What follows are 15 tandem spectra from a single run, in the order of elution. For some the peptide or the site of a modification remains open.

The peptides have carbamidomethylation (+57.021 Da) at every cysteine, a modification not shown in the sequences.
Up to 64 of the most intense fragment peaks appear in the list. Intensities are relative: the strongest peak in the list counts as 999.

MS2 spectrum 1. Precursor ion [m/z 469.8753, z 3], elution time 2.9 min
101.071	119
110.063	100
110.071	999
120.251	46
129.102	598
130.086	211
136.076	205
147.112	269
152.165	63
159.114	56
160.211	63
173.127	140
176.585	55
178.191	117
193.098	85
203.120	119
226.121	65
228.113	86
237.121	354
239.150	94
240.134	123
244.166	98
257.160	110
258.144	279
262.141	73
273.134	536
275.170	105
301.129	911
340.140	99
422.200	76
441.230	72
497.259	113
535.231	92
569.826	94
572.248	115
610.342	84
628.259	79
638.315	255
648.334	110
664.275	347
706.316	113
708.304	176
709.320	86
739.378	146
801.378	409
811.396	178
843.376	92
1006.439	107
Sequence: TYHYHCGVQDK (prob. 95%)
Formula: C61H86N18O19S
Monoisotopic mass: 1406.6037 Da
Precursor mass error: +0.2 ppm
Explained intensity: 36%
What each peak is: [(101.071, "Imm-Q"), (110.071, "Imm-H"), (129.102, "y1-H2O+"), (130.086, "y1-NH3+"), (136.076, "Imm-Y"), (147.112, "y1+"), (237.121, "a2+"), (262.141, "y2+"), (572.248, "y9++"), (706.316, "y6+"), (843.376, "y7+"), (1006.439, "y8+")]

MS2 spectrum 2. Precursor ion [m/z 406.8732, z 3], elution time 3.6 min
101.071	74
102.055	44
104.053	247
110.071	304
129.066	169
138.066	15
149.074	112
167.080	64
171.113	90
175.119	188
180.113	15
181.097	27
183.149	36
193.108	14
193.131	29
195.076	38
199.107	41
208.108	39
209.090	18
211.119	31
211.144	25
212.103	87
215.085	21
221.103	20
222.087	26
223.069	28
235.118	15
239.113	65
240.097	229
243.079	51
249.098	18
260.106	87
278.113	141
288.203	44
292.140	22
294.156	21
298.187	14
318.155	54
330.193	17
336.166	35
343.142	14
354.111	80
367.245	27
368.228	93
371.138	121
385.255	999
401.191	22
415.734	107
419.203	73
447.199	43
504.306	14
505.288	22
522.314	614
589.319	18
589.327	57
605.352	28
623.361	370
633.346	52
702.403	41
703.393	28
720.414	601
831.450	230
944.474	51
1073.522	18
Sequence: unassigned

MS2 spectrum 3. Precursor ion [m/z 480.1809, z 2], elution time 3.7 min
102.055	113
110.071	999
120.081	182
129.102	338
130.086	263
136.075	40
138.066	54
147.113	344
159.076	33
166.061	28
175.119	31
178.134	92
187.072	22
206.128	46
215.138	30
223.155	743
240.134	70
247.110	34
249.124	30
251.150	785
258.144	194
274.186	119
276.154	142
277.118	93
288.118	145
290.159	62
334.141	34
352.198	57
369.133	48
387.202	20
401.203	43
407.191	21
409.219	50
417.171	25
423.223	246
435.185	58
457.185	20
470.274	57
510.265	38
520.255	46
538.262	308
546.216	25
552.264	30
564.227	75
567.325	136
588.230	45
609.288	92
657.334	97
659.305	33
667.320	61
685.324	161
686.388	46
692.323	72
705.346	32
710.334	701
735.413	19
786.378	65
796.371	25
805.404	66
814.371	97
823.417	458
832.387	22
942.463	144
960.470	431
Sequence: none found

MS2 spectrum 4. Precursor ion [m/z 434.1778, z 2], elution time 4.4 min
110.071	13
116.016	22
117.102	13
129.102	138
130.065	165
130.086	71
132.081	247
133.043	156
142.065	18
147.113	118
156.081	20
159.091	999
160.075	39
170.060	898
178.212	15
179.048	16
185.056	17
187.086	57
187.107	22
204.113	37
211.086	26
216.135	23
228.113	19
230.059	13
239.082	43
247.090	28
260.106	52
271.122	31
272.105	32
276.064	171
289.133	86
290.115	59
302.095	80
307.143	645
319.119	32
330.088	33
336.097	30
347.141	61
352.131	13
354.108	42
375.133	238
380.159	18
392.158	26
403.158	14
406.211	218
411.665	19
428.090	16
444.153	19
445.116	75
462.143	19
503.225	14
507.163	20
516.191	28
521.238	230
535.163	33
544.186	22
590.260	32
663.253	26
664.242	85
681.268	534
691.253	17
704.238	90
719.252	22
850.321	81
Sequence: not identified

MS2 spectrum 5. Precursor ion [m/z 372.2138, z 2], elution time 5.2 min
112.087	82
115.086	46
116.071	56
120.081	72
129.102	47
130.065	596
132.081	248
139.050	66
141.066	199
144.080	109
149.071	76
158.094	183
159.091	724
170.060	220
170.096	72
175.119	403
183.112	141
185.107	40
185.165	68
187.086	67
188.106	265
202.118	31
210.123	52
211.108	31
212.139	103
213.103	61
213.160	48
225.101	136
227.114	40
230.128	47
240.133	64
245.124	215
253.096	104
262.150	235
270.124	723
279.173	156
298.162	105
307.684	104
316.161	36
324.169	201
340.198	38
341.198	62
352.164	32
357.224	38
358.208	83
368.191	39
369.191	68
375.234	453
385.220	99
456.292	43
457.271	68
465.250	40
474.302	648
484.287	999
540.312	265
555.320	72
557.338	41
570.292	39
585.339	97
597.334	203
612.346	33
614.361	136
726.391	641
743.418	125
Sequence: not identified

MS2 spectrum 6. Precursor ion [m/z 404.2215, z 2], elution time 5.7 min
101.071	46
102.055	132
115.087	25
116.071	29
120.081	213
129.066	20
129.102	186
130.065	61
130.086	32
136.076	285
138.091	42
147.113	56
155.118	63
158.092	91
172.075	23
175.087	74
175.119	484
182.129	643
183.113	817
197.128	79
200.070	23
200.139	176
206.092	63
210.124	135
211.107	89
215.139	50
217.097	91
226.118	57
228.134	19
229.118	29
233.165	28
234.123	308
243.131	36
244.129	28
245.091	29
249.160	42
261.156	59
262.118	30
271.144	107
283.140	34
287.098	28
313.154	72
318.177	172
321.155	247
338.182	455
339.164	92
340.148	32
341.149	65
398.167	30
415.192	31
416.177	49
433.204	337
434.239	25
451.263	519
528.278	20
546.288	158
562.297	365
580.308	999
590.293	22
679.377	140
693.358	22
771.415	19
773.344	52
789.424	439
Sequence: no confident match

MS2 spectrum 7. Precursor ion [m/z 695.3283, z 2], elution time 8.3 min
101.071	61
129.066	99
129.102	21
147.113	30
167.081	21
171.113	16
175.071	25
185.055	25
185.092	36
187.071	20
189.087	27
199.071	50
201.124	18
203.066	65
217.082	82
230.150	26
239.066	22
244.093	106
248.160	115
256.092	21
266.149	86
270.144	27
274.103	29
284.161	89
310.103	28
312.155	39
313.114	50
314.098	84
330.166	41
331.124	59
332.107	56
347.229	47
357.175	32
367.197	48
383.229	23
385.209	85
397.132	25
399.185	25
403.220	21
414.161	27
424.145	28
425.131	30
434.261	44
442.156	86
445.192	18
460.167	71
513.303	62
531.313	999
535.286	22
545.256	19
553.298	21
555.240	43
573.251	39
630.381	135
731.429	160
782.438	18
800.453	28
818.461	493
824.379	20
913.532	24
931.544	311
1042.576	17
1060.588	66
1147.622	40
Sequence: unidentified

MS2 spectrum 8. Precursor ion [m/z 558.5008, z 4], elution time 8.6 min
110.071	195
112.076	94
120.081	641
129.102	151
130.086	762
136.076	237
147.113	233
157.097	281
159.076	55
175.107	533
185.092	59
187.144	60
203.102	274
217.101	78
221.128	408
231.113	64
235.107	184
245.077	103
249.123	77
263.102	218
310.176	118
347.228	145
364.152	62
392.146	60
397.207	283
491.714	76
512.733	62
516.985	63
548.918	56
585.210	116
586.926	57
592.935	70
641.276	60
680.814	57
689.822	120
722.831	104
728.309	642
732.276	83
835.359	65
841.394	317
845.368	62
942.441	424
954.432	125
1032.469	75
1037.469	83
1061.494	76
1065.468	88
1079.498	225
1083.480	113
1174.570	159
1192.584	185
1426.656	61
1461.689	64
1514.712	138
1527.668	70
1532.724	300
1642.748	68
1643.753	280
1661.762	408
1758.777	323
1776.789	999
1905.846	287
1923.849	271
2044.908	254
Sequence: unidentified

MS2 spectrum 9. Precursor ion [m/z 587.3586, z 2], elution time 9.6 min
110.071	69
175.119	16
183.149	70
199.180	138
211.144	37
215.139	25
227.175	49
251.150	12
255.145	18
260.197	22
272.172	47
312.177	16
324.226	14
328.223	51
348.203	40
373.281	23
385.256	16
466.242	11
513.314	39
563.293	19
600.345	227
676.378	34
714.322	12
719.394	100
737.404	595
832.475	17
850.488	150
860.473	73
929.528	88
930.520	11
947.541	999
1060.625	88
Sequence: LLPNGFTKRK (prob. 65%)
What each peak is: [(183.149, "int(LP-CO)"), (199.180, "a2+"), (211.144, "int(LP)"), (227.175, "b2+"), (324.226, "b3+"), (832.475, "y7-H2O+"), (850.488, "y7+"), (929.528, "y8-H2O+"), (930.520, "y8-NH3+"), (947.541, "y8+"), (1060.625, "y9+")]

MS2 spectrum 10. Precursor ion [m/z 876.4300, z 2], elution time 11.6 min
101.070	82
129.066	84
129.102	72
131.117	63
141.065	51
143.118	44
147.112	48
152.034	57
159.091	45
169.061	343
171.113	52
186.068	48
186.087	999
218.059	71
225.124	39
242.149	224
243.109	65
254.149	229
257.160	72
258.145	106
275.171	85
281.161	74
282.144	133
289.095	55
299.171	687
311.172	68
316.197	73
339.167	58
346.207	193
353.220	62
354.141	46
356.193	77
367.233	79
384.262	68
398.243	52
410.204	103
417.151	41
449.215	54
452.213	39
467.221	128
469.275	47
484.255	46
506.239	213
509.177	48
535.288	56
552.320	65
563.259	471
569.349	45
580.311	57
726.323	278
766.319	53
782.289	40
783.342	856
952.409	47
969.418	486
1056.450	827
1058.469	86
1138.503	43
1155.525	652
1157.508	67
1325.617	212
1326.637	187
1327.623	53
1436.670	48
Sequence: not identified

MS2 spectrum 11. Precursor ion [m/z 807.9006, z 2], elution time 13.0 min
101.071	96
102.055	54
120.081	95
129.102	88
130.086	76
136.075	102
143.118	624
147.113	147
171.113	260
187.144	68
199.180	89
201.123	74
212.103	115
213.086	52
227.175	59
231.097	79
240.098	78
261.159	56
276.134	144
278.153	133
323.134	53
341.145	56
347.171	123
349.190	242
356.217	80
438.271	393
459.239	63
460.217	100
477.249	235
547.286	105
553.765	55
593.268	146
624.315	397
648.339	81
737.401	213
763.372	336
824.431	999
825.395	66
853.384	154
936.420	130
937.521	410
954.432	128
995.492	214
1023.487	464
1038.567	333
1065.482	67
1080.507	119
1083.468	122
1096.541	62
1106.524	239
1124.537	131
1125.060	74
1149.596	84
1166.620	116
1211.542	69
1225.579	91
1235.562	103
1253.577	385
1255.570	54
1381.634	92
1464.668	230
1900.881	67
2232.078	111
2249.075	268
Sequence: LLELFEDDSDPPPK (prob. 45%)
What each peak is: [(102.055, "Imm-E"), (120.081, "Imm-F"), (129.102, "y1-H2O+"), (130.086, "y1-NH3+"), (147.113, "y1+"), (199.180, "a2+"), (227.175, "b2+"), (356.217, "b3+"), (438.271, "y4+")]

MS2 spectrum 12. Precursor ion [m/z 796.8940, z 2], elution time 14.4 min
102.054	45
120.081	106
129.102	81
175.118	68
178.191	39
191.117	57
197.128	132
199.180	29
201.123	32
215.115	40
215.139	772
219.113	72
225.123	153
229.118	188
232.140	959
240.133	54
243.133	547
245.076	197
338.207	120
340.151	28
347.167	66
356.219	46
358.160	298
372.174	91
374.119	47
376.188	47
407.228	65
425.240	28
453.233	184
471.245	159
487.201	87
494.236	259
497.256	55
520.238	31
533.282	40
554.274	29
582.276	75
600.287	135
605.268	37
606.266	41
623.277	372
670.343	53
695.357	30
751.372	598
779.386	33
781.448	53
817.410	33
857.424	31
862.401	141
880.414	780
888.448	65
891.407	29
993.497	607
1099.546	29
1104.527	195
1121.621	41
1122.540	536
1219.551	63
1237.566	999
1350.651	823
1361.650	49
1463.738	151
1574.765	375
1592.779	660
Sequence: none found

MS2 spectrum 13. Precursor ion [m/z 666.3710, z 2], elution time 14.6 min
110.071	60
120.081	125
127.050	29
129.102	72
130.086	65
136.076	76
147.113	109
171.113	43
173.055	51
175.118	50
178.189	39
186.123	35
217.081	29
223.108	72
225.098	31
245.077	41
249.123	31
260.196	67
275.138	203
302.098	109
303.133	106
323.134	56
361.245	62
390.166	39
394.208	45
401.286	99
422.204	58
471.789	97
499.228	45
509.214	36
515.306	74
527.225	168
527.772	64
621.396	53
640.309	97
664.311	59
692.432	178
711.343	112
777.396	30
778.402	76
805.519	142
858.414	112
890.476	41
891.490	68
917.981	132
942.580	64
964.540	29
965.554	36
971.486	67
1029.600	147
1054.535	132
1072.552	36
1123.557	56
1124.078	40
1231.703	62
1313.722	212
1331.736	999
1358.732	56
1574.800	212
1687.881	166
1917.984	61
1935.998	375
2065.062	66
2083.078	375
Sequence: no confident match

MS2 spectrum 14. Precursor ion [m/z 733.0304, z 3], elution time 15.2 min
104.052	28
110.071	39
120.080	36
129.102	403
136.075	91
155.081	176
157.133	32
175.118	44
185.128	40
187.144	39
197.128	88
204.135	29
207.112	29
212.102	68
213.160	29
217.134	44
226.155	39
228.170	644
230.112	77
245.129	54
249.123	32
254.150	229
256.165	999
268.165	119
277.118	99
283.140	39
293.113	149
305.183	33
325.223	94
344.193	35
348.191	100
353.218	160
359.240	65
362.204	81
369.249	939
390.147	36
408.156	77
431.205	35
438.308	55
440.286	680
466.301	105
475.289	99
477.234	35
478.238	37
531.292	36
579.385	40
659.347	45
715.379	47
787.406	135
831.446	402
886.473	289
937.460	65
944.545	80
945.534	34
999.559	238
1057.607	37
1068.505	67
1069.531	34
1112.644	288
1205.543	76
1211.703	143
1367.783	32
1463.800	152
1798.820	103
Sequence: LTAIPFWYHMYLDEEIR (prob. 70%)
What each peak is: [(104.052, "Imm-M"), (110.071, "Imm-H"), (120.080, "Imm-F"), (136.075, "Imm-Y"), (175.118, "y1+"), (187.144, "a2+"), (197.128, "b2-H2O+"), (268.165, "b3-H2O+"), (937.460, "y7+"), (1068.505, "y8+"), (1798.820, "y13+")]

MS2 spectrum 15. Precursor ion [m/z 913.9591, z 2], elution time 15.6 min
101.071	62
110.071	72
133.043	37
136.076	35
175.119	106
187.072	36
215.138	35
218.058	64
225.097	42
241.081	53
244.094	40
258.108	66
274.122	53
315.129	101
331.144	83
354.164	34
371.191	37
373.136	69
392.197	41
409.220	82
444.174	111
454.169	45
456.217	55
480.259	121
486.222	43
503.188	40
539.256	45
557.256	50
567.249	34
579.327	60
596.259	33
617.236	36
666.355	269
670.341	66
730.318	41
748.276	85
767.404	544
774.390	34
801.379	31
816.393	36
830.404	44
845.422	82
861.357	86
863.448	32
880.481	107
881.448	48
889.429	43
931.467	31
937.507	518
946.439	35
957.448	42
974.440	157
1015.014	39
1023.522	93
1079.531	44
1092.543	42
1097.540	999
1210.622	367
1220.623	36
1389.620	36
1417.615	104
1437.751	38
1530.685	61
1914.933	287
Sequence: unknown

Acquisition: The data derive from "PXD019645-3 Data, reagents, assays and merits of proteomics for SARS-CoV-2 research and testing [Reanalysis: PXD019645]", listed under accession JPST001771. Proteins were proteolysed with trypsin. The instrument was Orbitrap Fusion Lumos.